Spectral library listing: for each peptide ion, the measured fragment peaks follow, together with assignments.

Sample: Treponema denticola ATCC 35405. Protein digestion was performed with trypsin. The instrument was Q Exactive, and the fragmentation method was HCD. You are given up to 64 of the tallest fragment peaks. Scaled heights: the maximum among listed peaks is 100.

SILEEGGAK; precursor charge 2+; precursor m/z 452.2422
Masse 120.081 Int. 38, Masse 128.107 Int. 9, Masse 129.066 Int. 1 [GA internal], Masse 129.102 Int. 26 [y1-H2O],
Masse 130.086 Int. 9 [y1-NH3], Masse 136.076 Int. 14, Masse 138.055 Int. 1, Masse 141.066 Int. 1,
Masse 143.118 Int. 2, Masse 147.113 Int. 15 [y1], Masse 155.082 Int. 2, Masse 157.134 Int. 5,
Masse 158.093 Int. 1, Masse 171.113 Int. 4, Masse 173.095 Int. 1, Masse 173.129 Int. 100 [a2],
Masse 175.120 Int. 6, Masse 177.102 Int. 1, Masse 185.092 Int. 1, Masse 186.087 Int. 1 [GGA internal],
Masse 191.118 Int. 2, Masse 197.129 Int. 2, Masse 199.071 Int. 1, Masse 199.181 Int. 3,
Masse 200.140 Int. 2 [y2-H2O], Masse 201.124 Int. 12 [b2], Masse 205.097 Int. 2, Masse 215.139 Int. 6 [LE-CO internal],
Masse 216.135 Int. 2, Masse 218.150 Int. 5 [y2], Masse 219.113 Int. 1, Masse 223.108 Int. 2,
Masse 226.119 Int. 1, Masse 231.098 Int. 2 [EE-CO internal], Masse 234.145 Int. 6, Masse 240.134 Int. 1,
Masse 243.134 Int. 6 [LE internal], Masse 244.093 Int. 4 [EGG internal], Masse 248.161 Int. 2, Masse 251.103 Int. 1,
Masse 258.145 Int. 3 [y3-NH3], Masse 259.093 Int. 2 [EE internal], Masse 269.125 Int. 2, Masse 275.172 Int. 6 [y3],
Masse 276.154 Int. 1, Masse 283.145 Int. 3, Masse 287.136 Int. 2, Masse 297.120 Int. 2,
Masse 298.104 Int. 2, Masse 315.131 Int. 2 [EGGA internal], Masse 327.130 Int. 1, Masse 332.193 Int. 17 [y4],
Masse 355.126 Int. 4, Masse 363.189 Int. 2, Masse 424.236 Int. 2, Masse 426.164 Int. 2,
Masse 443.225 Int. 7 [y5-H2O], Masse 461.236 Int. 16 [y5], Masse 533.293 Int. 2, Masse 572.270 Int. 5 [y6-H2O],
Masse 590.278 Int. 13 [y6], Masse 593.279 Int. 2, Masse 619.324 Int. 2, Masse 703.363 Int. 25 [y7]
Match probability: 99%